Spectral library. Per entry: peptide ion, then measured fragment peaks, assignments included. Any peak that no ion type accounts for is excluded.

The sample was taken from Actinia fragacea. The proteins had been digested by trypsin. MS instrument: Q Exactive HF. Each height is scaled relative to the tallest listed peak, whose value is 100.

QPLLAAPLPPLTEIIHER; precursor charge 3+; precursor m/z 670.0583
101.071	5	a1
175.118	3	y1
183.148	8	internal PL-CO
211.143	8	internal PL
226.118	5	b2
240.132	5	internal AAP
308.194	5	internal PLP
339.201	5	b3
435.258	10	b4-NH3
441.216	4	y3
452.283	5	b4
505.310	4	b5-H2O
506.294	14	b5-NH3
554.305	20	y4
576.346	9	b6-H2O
594.360	6	b6
602.834	100	y10++
667.384	8	y5
707.903	3	y12++
786.484	18	b8-H2O
796.426	6	y6
804.493	10	b8
897.471	12	y7
1010.553	9	y8
1107.609	34	y9
1204.661	25	y10
Assignment confidence: near certain, 99%

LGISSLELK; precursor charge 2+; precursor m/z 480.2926
102.055	11	immonium E
129.102	30	y1-H2O
130.086	22	y1-NH3
143.117	37	a2
147.112	50	y1
171.112	48	b2
242.185	10	y2-H2O
258.144	15	internal GIS
260.195	71	y2
371.230	18	b4
389.237	14	y3
417.195	23	internal SSLE
589.355	26	y5
676.384	100	y6
789.467	24	y7
846.488	92	y8
Assignment confidence: near certain, 99%

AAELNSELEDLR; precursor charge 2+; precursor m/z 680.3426
102.055	17	immonium E
115.086	31	a2
143.081	76	b2
175.118	10	y1
201.086	13	internal AE
201.122	7	internal DL-CO
202.081	5	internal NS
215.138	13	internal EL-CO
225.122	5	internal EL-H2O
228.133	6	internal LN
229.117	40	internal DL
243.133	9	internal EL
244.128	5	a3
272.123	71	b3
288.201	66	y2
314.169	4	internal AEL
339.165	8	internal ELN-H2O
357.175	4	internal ELN
357.211	7	a4
385.207	6	b4
403.227	15	y3
532.269	17	y4
645.353	34	y5
774.393	27	y6
843.414	5	y7-H2O
861.426	65	y7
958.443	20	y8-NH3
975.468	100	y8
1071.524	8	y9-NH3
1088.552	40	y9
1200.572	5	y10-NH3
1217.593	12	y10
Assignment confidence: near certain, 99%